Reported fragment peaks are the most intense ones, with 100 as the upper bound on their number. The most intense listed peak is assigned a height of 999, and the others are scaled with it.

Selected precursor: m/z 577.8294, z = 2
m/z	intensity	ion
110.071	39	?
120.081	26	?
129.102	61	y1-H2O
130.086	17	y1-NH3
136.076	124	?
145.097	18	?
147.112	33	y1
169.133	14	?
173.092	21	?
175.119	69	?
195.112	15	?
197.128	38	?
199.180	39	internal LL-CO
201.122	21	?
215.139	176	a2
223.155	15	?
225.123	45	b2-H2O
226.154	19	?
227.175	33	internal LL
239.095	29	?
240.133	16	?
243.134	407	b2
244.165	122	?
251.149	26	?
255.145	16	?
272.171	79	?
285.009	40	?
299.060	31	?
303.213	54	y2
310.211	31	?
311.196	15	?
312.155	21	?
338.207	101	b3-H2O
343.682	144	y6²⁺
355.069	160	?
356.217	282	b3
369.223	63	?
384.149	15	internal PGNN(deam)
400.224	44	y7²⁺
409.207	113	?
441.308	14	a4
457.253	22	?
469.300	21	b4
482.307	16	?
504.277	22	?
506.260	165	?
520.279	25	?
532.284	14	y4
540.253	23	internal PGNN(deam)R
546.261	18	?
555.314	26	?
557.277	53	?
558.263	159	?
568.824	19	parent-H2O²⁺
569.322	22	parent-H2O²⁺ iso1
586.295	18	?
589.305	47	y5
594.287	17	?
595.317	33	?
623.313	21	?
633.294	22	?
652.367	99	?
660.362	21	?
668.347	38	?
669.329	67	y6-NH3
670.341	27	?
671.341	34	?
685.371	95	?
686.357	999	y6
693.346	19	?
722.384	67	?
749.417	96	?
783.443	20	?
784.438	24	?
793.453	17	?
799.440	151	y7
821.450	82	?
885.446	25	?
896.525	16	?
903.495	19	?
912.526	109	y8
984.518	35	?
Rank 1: ELLLPGNN(deam)RK [0.85] / ELLLPGN(deam)NRK [0.15]
Modifications: deamidation on N8
Elemental formula: C50H87N15O16
Monoisotopic mass: 1153.6455 Da
Intensity explained: 54%
Cleavages seen: 7 of 9
From protein: Intercellular adhesion molecule 1 (ICAM1, P05362)
Position in protein: 68-77
Taxon: Homo sapiens

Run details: Organism of origin: Homo sapiens. Digestion enzyme: trypsin. Fragmentation = HCD.